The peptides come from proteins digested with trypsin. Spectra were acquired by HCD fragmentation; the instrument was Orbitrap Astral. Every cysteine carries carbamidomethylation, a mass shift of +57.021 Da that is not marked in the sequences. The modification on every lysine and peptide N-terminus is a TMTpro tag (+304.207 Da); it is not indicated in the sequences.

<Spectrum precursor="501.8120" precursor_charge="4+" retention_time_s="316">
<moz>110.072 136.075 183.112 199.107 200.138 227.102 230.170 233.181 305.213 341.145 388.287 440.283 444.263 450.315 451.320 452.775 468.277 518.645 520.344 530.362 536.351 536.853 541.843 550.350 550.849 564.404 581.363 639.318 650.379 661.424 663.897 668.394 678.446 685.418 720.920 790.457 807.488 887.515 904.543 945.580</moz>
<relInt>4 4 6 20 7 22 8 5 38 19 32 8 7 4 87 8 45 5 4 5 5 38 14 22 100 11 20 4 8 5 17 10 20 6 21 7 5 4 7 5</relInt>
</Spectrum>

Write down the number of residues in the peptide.
9 amino acid residues.

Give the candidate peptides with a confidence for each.
* YISKPENLK	very strong

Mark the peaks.
imm. Y: 136.075
int PE-CO: 199.107
int PE: 227.102
tag ion: 305.213
int PEN: 341.145
a1: 440.283
y5-NH3^2+: 444.263
y1: 451.320
y5^2+: 452.775
b1: 468.277
int SK: 520.344
int KP: 530.362
b4-H2O^2+: 541.843
b4^2+: 550.849
y2: 564.404
b2: 581.363
b3-H2O: 650.379
y3-NH3: 661.424
b6^2+: 663.897
b3: 668.394
y3: 678.446
b7^2+: 720.920
y4-NH3: 790.457
y4: 807.488
y5-NH3: 887.515
y5: 904.543

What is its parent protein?
Calcium-binding protein 39-like (CAB39L, Q9H9S4), residues 248 to 256 (other genes whose proteins hold it: 1).

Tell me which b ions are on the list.
b1, b2, b3, b4, b6 and b7.